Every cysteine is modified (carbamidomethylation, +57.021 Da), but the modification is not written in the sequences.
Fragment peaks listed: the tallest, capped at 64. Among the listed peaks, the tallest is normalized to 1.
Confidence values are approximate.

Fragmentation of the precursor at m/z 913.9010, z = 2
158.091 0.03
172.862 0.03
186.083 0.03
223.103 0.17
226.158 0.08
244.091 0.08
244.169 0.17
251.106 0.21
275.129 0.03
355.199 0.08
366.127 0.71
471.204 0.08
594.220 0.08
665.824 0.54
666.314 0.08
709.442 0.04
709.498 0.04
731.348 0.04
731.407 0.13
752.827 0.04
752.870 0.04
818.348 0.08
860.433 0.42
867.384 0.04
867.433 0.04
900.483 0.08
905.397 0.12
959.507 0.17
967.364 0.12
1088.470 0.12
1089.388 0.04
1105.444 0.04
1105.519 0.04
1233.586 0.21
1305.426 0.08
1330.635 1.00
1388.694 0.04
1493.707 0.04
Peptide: SYDMPCNVESASLEPK
Confidence: 0.99
Modified residues: only the fixed ones; Formula: C76H119N19O29S2; Precursor error: +0.7 ppm; Explained intensity: 76%; Backbone bonds with an ion: 8 of 15; Precursor neutral mass: 1825.787 Da; Order not shown by the fragments: S1-Y2, C6-N7, S10-E14, P15-K16
Labelled peaks:
158.091 0.03 unknown
172.862 0.03 unknown
186.083 0.03 unknown
223.103 0.17 unknown
226.158 0.08 y2-H2O
244.091 0.08 unknown
244.169 0.17 y2
251.106 0.21 b2
275.129 0.03 unknown
355.199 0.08 y3-H2O
366.127 0.71 b3
471.204 0.08 PCNV internal
594.220 0.08 b5
665.824 0.54 y12²⁺
666.314 0.08 unknown
709.442 0.04 unknown
709.498 0.04 unknown
731.348 0.04 y13²⁺
731.407 0.13 y7
752.827 0.04 unknown
752.870 0.04 unknown
818.348 0.08 unknown
860.433 0.42 y8
867.384 0.04 unknown
867.433 0.04 unknown
900.483 0.08 unknown
905.397 0.12 prec-NH3²⁺
959.507 0.17 y9
967.364 0.12 b8
1088.470 0.12 unknown
1089.388 0.04 unknown
1105.444 0.04 unknown
1105.519 0.04 unknown
1233.586 0.21 y11
1305.426 0.08 unknown
1330.635 1.00 y12
1388.694 0.04 unknown
1493.707 0.04 unknown

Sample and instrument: Species sampled: Actinidia chinensis. Sample details: material: extracellular vesicles from pollen; treatment: germinated pollen; medium: germination medium (10% sucrose, boric acid, calcium nitrate). The digestion used trypsin. Instrument of acquisition: TripleTOF 6600.